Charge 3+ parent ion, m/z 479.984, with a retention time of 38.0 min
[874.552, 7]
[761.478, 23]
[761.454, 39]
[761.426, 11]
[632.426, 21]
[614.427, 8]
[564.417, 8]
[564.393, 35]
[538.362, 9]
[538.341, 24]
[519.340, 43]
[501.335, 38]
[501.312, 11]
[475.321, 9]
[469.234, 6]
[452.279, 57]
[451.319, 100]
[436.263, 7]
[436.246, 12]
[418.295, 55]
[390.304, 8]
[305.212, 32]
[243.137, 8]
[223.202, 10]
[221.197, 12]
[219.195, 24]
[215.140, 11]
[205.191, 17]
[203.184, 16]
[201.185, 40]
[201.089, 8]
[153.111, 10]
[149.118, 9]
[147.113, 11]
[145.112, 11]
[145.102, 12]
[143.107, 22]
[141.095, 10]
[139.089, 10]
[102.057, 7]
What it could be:
1. (itraq8)-ITIEILK(itraq8), probability 80%
2. (itraq8)-ITLELLK(itraq8), probability 15%
Measured neutral mass: 1436.930 Da
Labelled peaks under the best match: {"215.140": "int(TI)", "305.212": "tag ion", "390.304": "a1", "418.295": "b1", "451.319": "y1", "501.335": "b2-H2O", "519.340": "b2", "564.393": "y2", "614.427": "b3-H2O", "632.426": "b3", "761.478": "b4", "874.552": "b5"}

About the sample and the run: Sample: Felis catus. Digestion: trypsin. MS/MS acquired on TripleTOF 5600.